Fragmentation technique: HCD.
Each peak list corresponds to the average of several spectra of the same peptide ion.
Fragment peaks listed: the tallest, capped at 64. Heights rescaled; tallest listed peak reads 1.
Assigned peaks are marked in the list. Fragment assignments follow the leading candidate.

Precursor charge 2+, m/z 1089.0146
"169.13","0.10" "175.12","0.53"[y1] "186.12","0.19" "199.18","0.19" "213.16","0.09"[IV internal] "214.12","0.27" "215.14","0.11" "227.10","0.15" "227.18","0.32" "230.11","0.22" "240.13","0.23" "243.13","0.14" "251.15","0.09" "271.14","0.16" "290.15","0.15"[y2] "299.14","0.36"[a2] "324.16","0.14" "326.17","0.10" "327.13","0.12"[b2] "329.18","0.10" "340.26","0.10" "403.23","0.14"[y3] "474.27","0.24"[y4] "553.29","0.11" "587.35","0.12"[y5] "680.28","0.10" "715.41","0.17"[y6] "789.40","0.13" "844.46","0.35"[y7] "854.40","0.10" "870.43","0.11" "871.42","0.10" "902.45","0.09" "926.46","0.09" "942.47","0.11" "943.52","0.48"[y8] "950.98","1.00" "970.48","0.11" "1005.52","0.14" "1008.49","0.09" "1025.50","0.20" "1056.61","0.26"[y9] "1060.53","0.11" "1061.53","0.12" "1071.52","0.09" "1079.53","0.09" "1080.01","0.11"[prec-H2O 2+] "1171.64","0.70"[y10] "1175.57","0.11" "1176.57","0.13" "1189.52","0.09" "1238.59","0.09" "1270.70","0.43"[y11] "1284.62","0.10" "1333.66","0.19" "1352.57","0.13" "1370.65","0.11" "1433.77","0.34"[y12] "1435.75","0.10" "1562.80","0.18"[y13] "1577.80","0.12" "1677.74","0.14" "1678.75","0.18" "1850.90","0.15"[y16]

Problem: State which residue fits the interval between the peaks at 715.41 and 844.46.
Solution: The two peaks differ by 129.05; this matches glutamate (E), residue mass 129.04.

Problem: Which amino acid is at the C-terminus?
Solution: Arginine (R).

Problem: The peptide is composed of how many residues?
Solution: Peptide length = 18 residues.

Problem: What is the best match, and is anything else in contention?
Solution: YYGGC[Propionamide]EYVDIVEQLAIDR [0.99]

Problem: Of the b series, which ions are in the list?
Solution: b2.

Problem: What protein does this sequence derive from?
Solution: Serine hydroxymethyltransferase (glyA, P0A825), residues 64 to 81.